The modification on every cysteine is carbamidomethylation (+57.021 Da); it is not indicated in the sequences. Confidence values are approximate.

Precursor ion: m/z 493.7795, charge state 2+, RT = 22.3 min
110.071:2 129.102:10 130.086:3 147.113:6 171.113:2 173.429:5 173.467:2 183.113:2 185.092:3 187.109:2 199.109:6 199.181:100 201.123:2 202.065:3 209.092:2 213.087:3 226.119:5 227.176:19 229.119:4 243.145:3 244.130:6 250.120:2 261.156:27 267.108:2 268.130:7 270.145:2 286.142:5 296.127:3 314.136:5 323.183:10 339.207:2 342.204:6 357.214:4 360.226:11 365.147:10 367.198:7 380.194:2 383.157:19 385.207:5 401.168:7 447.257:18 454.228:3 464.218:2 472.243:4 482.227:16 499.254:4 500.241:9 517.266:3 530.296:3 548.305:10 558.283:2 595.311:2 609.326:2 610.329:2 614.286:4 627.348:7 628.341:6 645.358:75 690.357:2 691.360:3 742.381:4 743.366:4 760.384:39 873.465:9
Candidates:
* IIDPTSVNK - 0.99
Modifications: none
Chemical formula: C43H75N11O15
Mass error: +0.0 ppm
Explained intensity: 78%
Species: Fusobacterium nucleatum
Precursor neutral mass: 985.544 Da
Residues the ladder does not order: none
What each peak is: y1 at 147.113 | y2 at 261.156 | y3 at 360.226 | y4 at 447.257 | y5 at 548.305 | y6 at 645.358 | y6++ at 323.183 | y7 at 760.384 | y8 at 873.465 | b2 at 227.176 | b3 at 342.204 | y1-H2O at 129.102 | y1-NH3 at 130.086 | y2-H2O at 243.145 | y2-NH3 at 244.130 | y5-H2O at 530.296 | y6-H2O at 627.348 | y7-H2O at 742.381 | y7-NH3 at 743.366 | b6-H2O at 609.326 | a2 at 199.181 | int(PT-CO) at 171.113 | int(DP-CO) at 185.092 | int(SV) at 187.109 | int(PT) at 199.109 | int(ID-CO) at 201.123 | int(DP) at 213.087 | int(ID) at 229.119 | int(PTS-H2O) at 268.130 | int(PTS) at 286.142 | int(DPT-H2O) at 296.127 | int(DPT) at 314.136 | int(PTSV) at 385.207 | int(DPTS) at 401.168 | int(PTSVN) at 499.254

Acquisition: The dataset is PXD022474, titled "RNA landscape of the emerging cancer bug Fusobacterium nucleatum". The sample originates from Fusobacterium nucleatum subsp. nucleatum ATCC 23726. Experimental condition: strain: ATCC 23726. The sample was digested using trypsin. Spectra were acquired by HCD fragmentation; the instrument was Orbitrap Fusion.